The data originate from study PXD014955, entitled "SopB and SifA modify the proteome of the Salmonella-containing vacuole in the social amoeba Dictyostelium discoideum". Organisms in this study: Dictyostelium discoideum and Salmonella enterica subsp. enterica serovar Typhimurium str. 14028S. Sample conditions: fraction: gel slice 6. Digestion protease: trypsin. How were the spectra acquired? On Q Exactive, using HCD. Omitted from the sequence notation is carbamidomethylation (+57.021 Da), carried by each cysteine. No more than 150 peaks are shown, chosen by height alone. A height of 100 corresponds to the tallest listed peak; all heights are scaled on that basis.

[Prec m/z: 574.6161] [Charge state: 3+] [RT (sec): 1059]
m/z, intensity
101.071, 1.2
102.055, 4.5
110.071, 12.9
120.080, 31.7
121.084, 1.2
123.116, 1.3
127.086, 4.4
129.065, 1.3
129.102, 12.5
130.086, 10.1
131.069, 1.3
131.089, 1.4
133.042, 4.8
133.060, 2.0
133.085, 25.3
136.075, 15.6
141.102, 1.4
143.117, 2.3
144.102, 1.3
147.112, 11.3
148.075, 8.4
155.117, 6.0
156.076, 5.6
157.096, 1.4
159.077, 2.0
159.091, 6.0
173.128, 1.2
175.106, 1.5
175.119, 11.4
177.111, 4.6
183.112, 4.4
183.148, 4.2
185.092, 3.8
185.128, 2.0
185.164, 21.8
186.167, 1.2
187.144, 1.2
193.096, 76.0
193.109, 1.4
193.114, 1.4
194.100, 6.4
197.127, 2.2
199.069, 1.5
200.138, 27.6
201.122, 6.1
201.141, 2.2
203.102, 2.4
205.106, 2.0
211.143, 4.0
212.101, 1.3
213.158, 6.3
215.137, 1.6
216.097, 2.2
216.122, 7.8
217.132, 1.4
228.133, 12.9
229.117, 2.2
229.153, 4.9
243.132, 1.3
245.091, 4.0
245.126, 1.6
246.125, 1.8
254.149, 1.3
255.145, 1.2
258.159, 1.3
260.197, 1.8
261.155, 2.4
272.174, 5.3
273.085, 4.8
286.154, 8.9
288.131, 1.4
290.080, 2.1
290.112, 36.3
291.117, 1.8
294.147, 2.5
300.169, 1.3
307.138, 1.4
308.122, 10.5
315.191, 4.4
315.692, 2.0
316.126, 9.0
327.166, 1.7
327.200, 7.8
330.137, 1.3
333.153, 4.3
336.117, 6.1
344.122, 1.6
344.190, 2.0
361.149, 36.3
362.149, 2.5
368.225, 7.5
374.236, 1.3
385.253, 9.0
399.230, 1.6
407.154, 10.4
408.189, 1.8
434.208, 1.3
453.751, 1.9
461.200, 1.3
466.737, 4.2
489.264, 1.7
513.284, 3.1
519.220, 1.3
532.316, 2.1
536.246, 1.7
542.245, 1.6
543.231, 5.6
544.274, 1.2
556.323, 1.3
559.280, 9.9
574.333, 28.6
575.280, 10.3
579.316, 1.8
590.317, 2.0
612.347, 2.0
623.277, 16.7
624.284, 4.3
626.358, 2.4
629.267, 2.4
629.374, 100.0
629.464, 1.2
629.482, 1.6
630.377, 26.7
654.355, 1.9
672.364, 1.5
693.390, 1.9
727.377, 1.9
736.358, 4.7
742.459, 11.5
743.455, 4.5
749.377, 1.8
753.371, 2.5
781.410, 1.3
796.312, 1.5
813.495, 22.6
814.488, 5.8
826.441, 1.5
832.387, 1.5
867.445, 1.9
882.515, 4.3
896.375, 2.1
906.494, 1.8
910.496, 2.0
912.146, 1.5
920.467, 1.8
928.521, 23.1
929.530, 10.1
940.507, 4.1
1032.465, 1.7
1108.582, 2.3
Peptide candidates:
1. NIVWIAECISQNM[+15.9949]K (strong, 90%)
Backbone bonds with an ion: 11 of 13
Protein: V-type proton ATPase subunit d (vatD-1, P54641)
Location: 333-346
Taxon: Dictyostelium discoideum
Neutral mass: 1720.826 Da
Order not fixed by the main ion series: N1-I2, A6-E7
Fragment annotation: immonium Q 101.071; immonium E 102.055; y1-H2O 129.102; y1-NH3 130.086; y1-NH3 M+1 131.089; immonium C(cam) 133.042; y1 147.112; immonium W 159.091; a2 200.138; a2 M+1 201.141; b2 228.133; y2 294.147; b3 327.200; y3-CH4SO 344.190; y3 408.189; b4 513.284; y4-NH3 519.220; y4 536.246; y5-CH4SO 559.280; y5 623.277; y5 M+1 624.284; b5 626.358; y6-CH4SO 672.364; y6 736.358; b7 826.441; y9-CH4SO 1032.465